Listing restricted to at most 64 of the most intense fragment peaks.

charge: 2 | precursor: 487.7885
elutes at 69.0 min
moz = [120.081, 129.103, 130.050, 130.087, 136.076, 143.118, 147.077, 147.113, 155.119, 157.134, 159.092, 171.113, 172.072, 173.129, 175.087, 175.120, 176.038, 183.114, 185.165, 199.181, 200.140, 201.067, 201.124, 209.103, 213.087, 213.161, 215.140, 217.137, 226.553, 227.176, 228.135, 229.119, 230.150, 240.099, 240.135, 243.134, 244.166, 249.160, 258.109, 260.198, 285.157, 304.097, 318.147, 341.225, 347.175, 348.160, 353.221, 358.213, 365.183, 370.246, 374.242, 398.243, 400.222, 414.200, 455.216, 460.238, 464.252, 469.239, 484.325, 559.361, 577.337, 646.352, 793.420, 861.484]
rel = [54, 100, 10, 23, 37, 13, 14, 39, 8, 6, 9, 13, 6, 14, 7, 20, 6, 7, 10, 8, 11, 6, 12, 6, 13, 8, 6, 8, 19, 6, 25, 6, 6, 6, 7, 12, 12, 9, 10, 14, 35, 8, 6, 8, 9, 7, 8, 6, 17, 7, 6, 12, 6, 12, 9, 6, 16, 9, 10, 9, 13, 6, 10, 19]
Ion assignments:
147.11 y1+
365.18 y2+
464.25 y3+
577.34 y4+
861.48 y7+
171.11 b2+
285.16 b3+
398.24 b4+
129.10 y1-H2O+
130.09 y1-NH3+
347.18 y2-H2O+
348.16 y2-NH3+
143.12 a2+
370.25 a4+
159.09 immonium W
Peptide call: IGNLIVW[+31.9898]K (fairly high, 90%)
Calculated mass: 973.5597 Da
Precursor error: +2.9 ppm
Share of listed intensity explained: 39%
Cleavages seen: 7 of 7
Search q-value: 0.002
Protein: Peptidase family protein (Ferpe_1936, H9UEP2)
Order not shown by the fragments: none

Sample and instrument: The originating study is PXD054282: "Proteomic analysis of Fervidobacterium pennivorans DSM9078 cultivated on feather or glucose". The sample material stems from Fervidobacterium pennivorans DSM 9078. The protein sample was treated with trypsin for digestion. The data come from Orbitrap Exploris 480.